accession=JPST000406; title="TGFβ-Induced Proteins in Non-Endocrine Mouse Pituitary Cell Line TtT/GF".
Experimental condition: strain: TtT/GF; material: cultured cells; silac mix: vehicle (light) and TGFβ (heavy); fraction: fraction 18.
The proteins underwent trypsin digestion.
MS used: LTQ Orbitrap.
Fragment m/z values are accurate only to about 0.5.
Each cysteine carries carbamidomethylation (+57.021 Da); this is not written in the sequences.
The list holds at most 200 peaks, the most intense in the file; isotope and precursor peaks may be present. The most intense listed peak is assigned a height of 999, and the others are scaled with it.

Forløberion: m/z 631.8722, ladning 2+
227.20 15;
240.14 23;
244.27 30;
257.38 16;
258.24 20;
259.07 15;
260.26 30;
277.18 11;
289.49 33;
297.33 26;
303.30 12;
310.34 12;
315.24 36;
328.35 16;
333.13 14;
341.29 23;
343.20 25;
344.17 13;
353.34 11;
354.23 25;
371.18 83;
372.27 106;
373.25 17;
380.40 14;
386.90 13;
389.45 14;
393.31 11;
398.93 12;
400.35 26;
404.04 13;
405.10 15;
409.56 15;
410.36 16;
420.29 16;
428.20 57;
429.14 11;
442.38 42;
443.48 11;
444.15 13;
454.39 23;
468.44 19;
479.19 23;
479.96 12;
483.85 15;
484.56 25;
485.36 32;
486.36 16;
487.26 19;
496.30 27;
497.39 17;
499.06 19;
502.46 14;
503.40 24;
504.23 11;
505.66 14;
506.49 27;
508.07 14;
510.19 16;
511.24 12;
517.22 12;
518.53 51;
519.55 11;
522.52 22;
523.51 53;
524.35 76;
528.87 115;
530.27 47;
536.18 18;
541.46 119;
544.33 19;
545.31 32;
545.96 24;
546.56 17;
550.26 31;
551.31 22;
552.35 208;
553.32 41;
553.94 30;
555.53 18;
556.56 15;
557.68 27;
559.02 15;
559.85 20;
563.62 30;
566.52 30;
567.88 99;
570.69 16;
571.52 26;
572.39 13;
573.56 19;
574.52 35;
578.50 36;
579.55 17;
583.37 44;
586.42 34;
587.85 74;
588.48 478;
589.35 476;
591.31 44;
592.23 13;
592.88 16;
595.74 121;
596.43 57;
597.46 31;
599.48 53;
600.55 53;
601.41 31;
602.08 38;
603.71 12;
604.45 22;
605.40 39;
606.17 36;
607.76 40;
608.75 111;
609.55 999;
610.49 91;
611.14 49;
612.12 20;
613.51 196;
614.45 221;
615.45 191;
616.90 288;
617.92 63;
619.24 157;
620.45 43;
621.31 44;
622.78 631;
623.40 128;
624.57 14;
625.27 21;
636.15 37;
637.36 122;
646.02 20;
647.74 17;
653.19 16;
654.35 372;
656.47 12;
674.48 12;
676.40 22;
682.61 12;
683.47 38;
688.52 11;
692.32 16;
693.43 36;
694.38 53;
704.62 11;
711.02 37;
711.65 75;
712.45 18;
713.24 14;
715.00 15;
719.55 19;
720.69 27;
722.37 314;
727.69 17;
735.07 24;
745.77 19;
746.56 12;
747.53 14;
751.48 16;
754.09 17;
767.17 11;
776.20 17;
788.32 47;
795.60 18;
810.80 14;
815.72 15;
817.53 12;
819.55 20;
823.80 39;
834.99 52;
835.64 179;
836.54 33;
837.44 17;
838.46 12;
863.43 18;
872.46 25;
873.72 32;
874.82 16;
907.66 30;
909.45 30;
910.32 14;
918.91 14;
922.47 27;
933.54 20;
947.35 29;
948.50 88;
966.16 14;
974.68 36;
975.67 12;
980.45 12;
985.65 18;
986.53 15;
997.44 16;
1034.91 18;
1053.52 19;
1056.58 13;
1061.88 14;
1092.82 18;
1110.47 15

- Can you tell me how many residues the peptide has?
  13 residues long.

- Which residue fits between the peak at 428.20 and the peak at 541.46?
  It works out to 113.26, which fits leucine or isoleucine (L/I) (residue mass 113.08).

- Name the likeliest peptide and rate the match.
  SNILLLGPTGSGK(+6.02) 0.99

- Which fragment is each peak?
  354.23 y4+
552.35 y6+
609.55 y7+
722.37 y8+
835.64 y9+
588.48 y12++
315.24 b3+
428.20 b4+
541.46 b5+
654.35 b6+
909.45 b9+
591.31 y7-H2O+
524.35 b5-NH3+
637.36 b6-NH3+
693.43 b7-H2O+
400.35 a4+
948.50 y10+ or b10-H2O+
622.78 prec-H2O++
429.14 b4+ 13C
553.32 y6+ 13C
592.23 y7-H2O+ 13C
610.49 y7+ 13C
836.54 y9+ 13C
910.32 b9+ 13C

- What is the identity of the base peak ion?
  The identity of the m/z 609.55 peak is y7+: the last 7 residues (GPTGSGK), charge 1+.

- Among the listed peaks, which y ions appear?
  y4, y6, y7, y8, y9 and y12.

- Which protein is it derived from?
  ATP-dependent clpX-like chaperone, mitochondrial (Clpx, Q9JHS4), residues 288 to 300.